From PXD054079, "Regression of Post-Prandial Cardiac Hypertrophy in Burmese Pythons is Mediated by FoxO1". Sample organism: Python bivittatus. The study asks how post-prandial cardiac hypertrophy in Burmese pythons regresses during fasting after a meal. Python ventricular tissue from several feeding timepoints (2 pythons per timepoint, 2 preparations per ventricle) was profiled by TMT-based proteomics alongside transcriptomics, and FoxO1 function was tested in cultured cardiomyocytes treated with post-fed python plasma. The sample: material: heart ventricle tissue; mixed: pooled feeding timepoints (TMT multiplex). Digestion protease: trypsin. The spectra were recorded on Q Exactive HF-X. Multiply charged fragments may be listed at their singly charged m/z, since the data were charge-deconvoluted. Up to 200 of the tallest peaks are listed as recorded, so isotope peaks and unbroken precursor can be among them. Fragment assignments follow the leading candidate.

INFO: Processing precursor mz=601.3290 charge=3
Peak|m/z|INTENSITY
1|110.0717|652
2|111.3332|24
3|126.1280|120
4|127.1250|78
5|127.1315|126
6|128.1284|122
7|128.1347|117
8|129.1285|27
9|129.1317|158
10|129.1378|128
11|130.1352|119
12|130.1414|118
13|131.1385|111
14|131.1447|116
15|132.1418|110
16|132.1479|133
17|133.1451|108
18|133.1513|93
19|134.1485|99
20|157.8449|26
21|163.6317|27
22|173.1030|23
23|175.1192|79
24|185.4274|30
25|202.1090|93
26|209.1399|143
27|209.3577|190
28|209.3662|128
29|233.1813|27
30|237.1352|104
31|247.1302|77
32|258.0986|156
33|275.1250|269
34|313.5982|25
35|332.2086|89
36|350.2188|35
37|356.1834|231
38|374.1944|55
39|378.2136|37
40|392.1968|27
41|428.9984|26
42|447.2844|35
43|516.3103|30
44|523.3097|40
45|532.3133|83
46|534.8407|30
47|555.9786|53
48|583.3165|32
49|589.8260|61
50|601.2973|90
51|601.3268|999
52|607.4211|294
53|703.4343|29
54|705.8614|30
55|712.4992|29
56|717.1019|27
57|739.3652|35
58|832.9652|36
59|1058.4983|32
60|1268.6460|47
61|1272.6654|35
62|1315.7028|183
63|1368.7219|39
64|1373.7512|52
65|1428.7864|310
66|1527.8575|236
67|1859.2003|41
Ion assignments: 601.33 precursor(3+), 110.07 H immonium, 1428.79 y9, 607.42 y2, 275.13 b2, 1527.86 y10, 356.18 b3-H2O, 1315.70 y8, 129.13 tag reporter, 209.14 internal-HV-CO, 132.15 tag reporter, 129.14 tag reporter, 127.13 tag reporter, 128.13 tag reporter, 126.13 tag reporter, 130.14 tag reporter, 130.14 tag reporter, 128.13 tag reporter, 131.14 tag reporter, 131.14 tag reporter, 132.14 tag reporter, 133.15 tag reporter, 237.14 internal-HV, 134.15 tag reporter, 133.15 tag reporter, 532.31 y6(2+), 175.12 y1, 127.13 tag reporter, 247.13 a2, 589.83 y7(2+), 374.19 b3, 523.31 y6-H2O(2+), 832.97 y11(2+), 350.22 internal-HVL, 739.37 b6, 129.13 tag reporter
Candidates: {"HHVLHDQNVDK(tmtpro)R": 0.99}
Modifications: a TMTpro tag on K11 | Molecular formula: C71[13C]7H125N25[15N]2O22 | Mass error: -0.9 ppm | Matched intensity: 79% | Order taken from the database: Q7-D10